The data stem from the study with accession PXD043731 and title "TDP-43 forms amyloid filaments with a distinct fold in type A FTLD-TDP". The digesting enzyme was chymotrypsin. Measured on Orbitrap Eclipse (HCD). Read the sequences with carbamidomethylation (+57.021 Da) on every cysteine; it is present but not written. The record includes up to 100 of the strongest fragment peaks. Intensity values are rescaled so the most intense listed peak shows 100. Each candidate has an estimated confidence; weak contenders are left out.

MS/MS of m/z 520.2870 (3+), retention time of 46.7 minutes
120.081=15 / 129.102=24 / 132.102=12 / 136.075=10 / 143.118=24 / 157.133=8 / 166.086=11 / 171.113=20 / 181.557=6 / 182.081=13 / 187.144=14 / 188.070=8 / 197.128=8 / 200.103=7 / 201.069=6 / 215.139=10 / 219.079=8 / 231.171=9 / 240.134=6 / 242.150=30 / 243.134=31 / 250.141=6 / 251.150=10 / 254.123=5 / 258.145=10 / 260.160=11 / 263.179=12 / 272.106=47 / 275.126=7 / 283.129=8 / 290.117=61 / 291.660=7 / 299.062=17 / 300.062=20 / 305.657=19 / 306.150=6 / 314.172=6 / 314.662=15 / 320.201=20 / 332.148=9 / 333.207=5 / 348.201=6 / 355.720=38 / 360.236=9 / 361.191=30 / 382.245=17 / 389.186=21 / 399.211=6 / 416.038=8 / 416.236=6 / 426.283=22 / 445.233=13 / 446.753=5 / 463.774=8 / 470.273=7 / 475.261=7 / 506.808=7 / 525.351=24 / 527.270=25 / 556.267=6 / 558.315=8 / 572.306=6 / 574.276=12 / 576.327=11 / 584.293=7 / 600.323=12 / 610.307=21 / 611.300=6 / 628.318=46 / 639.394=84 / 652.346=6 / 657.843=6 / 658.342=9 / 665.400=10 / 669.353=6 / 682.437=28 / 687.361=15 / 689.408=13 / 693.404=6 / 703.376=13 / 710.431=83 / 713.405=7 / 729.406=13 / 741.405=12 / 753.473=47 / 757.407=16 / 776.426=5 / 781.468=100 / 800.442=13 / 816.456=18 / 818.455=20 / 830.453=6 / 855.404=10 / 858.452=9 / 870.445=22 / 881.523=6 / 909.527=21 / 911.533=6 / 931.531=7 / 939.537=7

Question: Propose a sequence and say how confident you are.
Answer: NRQQTIELGHHIL
ID confidence: secure, 99%
Not ruled out: none

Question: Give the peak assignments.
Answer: 132.102 (y1) | 382.245 (y3) | 260.160 (y4 2+) | 576.327 (y5) | 689.408 (y6) | 818.455 (y7) | 931.531 (y8) | 399.211 (b3) | 527.270 (b4) | 628.318 (b5) | 314.662 (b5 2+) | 741.405 (b6) | 870.445 (b7) | 657.843 (b11 2+) | 800.442 (y7-H2O) | 254.123 (b2-NH3) | 610.307 (b5-H2O) | 305.657 (b5-H2O 2+) | 306.150 (b5-NH3 2+) | 600.323 (a5) | 713.405 (a6) | 658.342 (b11 2+ M+1)
Likely co-fragmented peptide: ALERMGVTY, 2+, precursor 520.27. Ions: 182.081 (y1) | 283.129 (y2) | 314.172 (b3) | 470.273 (b4) | 757.407 (b7) | 855.404 (y7) | 858.452 (b8)